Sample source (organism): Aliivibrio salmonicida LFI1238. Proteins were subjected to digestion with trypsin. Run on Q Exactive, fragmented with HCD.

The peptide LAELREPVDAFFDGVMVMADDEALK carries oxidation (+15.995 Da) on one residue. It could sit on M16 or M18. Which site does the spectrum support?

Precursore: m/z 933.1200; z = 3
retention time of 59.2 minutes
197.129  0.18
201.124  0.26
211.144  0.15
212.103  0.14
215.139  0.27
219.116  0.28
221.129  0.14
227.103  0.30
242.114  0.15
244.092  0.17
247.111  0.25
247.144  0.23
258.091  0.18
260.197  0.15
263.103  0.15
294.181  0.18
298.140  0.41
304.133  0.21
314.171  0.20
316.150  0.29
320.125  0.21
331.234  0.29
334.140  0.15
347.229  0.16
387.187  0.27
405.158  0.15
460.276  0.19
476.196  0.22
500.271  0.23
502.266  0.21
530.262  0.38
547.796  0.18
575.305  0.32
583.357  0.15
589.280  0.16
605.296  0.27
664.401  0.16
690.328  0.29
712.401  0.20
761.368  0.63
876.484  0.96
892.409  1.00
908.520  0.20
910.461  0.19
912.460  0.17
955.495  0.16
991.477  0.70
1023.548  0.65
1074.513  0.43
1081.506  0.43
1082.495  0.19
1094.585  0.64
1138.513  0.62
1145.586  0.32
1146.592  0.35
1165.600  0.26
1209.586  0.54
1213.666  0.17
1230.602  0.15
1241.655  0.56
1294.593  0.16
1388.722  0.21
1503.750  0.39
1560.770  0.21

The location is M16: LAELREPVDAFFDGVM[+15.9949]VMADDEALK. Fits M16, not M18: y8 at 892.409 and y9 at 991.477.

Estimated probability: 99%
Marked peaks: int PV at 197.129; int VM[+15.9949]-CO at 219.116; int EP at 227.103; int VM[+15.9949] at 247.111; y2 at 260.197; int FD at 263.103; int GVM[+15.9949] at 304.133; b3 at 314.171; int FDG at 320.125; y3 at 331.234; int DAF at 334.140; y4 at 460.276; int PVDAF at 530.262; b10++ at 547.796; y5 at 575.305; b5 at 583.357; y6 at 690.328; b6 at 712.401; y7 at 761.368; y8 at 892.409; b8 at 908.520; y9 at 991.477; b9 at 1023.548; y10-CH4SO at 1074.513; b10 at 1094.585; y10 at 1138.513; a11 at 1213.666; y12-CH4SO at 1230.602; b11 at 1241.655; y12 at 1294.593; b12 at 1388.722; b13 at 1503.750; b14 at 1560.770